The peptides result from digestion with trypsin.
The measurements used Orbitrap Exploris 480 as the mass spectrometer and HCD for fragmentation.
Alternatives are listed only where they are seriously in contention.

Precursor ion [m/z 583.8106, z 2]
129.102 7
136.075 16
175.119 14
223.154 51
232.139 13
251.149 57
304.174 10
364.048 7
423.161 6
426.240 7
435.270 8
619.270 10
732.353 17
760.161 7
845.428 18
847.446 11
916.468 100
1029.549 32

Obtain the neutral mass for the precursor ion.
Using (m/z − 1.00728) × 2, the mass is 1165.607 Da.

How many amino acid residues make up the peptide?
A total of 10 residues.

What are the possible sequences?
HLAILEEEGR (high, 99%)

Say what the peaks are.
175.119: y1+, 232.139: y2+, 619.270: y5+, 732.353: y6+, 845.428: y7+, 916.468: y8+, 1029.549: y9+, 251.149: b2+, 435.270: b4+, 304.174: b3-H2O+, 223.154: a2+

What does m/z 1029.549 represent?
m/z 1029.549 corresponds to y9+, i.e. the last 9 residues (LAILEEEGR), charge 1+.